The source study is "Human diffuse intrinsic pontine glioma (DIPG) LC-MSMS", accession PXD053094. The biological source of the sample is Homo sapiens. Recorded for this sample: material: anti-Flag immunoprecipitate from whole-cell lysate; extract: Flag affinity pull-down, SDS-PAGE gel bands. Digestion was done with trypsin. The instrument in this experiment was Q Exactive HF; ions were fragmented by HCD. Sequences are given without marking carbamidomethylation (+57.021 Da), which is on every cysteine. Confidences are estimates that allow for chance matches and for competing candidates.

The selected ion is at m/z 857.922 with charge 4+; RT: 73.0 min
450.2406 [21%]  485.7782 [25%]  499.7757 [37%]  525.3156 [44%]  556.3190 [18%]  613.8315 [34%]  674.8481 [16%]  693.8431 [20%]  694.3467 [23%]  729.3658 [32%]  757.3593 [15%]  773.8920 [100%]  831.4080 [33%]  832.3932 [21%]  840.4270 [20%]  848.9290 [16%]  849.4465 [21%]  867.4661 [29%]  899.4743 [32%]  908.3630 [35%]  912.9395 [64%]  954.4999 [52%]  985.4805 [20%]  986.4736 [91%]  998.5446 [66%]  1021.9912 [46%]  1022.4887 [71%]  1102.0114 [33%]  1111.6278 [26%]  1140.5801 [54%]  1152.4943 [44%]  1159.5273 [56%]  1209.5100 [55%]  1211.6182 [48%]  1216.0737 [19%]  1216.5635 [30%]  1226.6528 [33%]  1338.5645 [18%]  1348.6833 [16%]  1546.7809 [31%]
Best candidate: LKYQHTGAVLDCAFYDPTHAWSGGLDHQLK
Confidence in the match: 0.99
Formula: C155H226N42O45S; Share of listed intensity explained: 78%; Bond coverage: 15 of 29; From protein: Mitotic checkpoint protein BUB3 (BUB3, O43684); Protein's organism: Homo sapiens; Observed mass: 3427.659 Da; Order taken from the database: L1-A8, P17-T18, G23-D26, H27-K30
Ions assigned:
  450.2406 b8++
  499.7757 b9++
  525.3156 y4
  556.3190 b10++
  613.8315 b11++
  674.8481 y12++
  693.8431 b12++
  694.3467 b12++ 13C
  729.3658 b13++
  773.8920 y14++
  831.4080 y15++
  867.4661 y8
  899.4743 b8
  912.9395 y16++
  954.4999 y9
  986.4736 y17++
  998.5446 b9
  1021.9912 y18++
  1022.4887 y18++ 13C
  1102.0114 y19++
  1111.6278 b10
  1140.5801 y10
  1159.5273 y20++
  1211.6182 y11
  1216.0737 y21++
  1226.6528 b11
  1348.6833 y12
  1546.7809 y14